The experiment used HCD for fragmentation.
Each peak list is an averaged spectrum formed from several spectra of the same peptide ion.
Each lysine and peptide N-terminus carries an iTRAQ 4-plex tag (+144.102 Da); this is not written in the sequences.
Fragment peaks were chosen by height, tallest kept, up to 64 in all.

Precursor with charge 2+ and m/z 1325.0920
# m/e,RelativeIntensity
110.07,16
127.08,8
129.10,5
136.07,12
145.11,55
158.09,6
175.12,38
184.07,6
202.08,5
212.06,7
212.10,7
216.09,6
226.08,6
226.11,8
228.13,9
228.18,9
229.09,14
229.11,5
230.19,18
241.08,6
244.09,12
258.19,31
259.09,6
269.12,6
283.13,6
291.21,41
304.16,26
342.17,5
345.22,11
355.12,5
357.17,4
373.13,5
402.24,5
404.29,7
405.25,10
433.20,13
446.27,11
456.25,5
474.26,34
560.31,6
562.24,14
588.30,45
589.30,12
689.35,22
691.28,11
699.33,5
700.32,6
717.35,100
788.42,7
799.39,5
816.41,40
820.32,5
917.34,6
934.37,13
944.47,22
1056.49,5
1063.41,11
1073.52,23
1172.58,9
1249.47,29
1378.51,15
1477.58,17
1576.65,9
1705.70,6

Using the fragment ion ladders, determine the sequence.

A neutral mass of 2648.169 Da follows from the precursor at m/z 1325.0920 with charge 2+.

y series from the C-terminal end, starting value H2O + H+ (19.018):
y1 175.12: +156.10 = R
y2 304.16: +129.04 = E
y3 433.20: +129.04 = E
y4 562.24: +129.04 = E
y5 691.28: +129.04 = E
y6 820.32: +129.04 = E
y7 934.37: +114.05 = N
y8 1063.41: +129.04 = E
y(n) 1249.47: +186.06 = a gap that fits W, or A + D, or E + G (order open)
y(n) 1378.51: +129.04 = E
y(n) 1477.58: +99.07 = V
y(n) 1576.65: +99.07 = V
y(n) 1705.70: +129.05 = E
Subtract the last y ion from the whole peptide (MH+): 943.48 = an unresolved gap

Series: b; read from: N-terminus; start: a proton (1.007):
b1 258.19: +257.18 = L/I with the terminal +144.10
b2 345.22: +87.03 = S
b3 474.26: +129.04 = E
b4 588.30: +114.04 = N
b5 717.35: +129.05 = E
b6 816.41: +99.06 = V
b7 944.47: +128.06 = Q
b8 1073.52: +129.05 = E
b9 1172.58: +99.06 = V

These singly charged ions give only part of the sequence: LSENEVQEVVE<gap 186.06>ENEEEEER. Read L as L or I.

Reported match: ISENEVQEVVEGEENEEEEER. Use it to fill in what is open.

The gap of 186.06 is GE, calculated 186.064.
The whole peptide comes to 2648.169 Da, against 2648.169 measured.

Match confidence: very strong, 99%
Ion assignments: 717.35 = b5 | 145.11 = whole tag | 588.30 = b4 | 816.41 = b6 | 175.12 = y1 | 474.26 = b3 | 258.19 = b1 | 1249.47 = y10 | 304.16 = y2 | 1073.52 = b8 | 689.35 = a5 | 944.47 = b7 | 230.19 = a1 | 1477.58 = y12 | 1378.51 = y11 | 562.24 = y4 | 433.20 = y3 | 934.37 = y7 | 589.30 = b4+i | 244.09 = int. EN | 1063.41 = y8 | 345.22 = b2 | 691.28 = y5 | 446.27 = a3 | 1172.58 = b9 | 228.13 = int. VQ | 1576.65 = y13 | 788.42 = a6 | 917.34 = y7-NH3 | 216.09 = int. EN-CO | 226.08 = int. EN-H2O | 259.09 = int. EE | 241.08 = int. EE-H2O | 700.32 = b5-NH3 | 158.09 = y1-NH3 | 560.31 = a4 | 1705.70 = y14 | 229.11 = int. EV | 355.12 = int. ENE-H2O | 456.25 = b3-H2O | 373.13 = int. ENE | 699.33 = b5-H2O | 820.32 = y6 | 1056.49 = b8-NH3 | 799.39 = b6-NH3 | 357.17 = int. EVQ